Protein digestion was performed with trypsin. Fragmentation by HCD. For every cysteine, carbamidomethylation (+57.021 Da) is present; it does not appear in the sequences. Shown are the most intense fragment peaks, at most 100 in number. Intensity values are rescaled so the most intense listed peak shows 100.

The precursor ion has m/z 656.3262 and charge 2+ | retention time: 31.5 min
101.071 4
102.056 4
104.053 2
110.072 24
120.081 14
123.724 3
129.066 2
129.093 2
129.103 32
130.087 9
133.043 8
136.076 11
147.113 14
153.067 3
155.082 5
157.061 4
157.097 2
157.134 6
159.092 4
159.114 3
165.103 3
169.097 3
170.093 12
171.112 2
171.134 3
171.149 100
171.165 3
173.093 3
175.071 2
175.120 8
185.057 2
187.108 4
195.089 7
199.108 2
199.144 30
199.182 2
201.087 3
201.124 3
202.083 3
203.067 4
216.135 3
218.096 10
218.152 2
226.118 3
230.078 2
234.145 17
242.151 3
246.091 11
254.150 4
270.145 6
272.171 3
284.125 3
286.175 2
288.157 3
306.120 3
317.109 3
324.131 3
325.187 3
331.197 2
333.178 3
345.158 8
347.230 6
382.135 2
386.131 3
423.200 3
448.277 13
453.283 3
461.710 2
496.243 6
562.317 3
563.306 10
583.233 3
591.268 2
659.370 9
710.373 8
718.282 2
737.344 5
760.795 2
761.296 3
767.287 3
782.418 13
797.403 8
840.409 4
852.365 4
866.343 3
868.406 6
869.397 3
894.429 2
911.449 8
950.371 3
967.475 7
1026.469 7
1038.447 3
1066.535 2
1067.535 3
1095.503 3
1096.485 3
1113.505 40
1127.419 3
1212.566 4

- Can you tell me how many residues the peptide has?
  12 residues long.

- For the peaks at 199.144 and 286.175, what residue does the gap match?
  They sit 87.031 apart, and that matches serine (S) (residue mass 87.032).

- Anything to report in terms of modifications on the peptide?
  No modification to report.

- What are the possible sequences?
  VVSDNSFDTLSK 0.99

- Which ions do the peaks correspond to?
  120.081  imm F
129.103  y1-H2O
130.087  y1-NH3
147.113  y1
159.114  int VS-CO
169.097  int VS-H2O
171.149  a2
175.071  int SD-CO
185.057  int SD-H2O
187.108  int VS
199.144  b2
201.124  int LS
202.083  int NS
203.067  int SD
216.135  y2-H2O
230.078  int DN
234.145  y2
286.175  b3
317.109  int SDN
347.230  y3
448.277  y4
563.306  y5
710.373  y6
797.403  y7
894.429  y8-NH3
911.449  y8
1026.469  y9
1095.503  y10-H2O
1096.485  y10-NH3
1113.505  y10
1212.566  y11
Probable co-eluting peptide: NMVVGESVYGEK (2+, m/z 656.32): b2 246.091, y3 333.178, b3 345.158, y4 496.243, y8 868.406, y9 967.475